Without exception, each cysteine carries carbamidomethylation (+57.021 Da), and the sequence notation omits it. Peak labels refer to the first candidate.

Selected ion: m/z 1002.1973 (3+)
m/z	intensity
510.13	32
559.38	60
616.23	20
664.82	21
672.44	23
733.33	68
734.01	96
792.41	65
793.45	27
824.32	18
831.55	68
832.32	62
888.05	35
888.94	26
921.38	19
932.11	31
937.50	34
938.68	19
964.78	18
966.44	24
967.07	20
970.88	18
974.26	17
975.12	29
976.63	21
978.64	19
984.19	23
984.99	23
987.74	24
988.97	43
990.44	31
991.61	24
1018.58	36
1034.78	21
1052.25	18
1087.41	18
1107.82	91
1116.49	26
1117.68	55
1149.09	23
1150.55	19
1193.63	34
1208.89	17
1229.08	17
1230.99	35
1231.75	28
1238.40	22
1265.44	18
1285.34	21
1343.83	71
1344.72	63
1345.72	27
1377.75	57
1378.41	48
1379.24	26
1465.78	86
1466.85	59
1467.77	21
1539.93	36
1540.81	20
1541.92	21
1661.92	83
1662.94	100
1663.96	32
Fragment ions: none made
Candidate: no peptide assigned
Neutral mass: 3003.570 Da

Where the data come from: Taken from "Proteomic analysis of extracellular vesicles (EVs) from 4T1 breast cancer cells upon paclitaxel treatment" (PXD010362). Material from Mus musculus was analysed. Experimental condition: strain: 4T1; material: extracellular vesicles; treatment: vehicle (cremophor); time: 72 h; medium: EV-depleted medium with 5% FBS. Instrument | LTQ Orbitrap Elite. Fragment masses are of low resolution, good to about 0.5 m/z.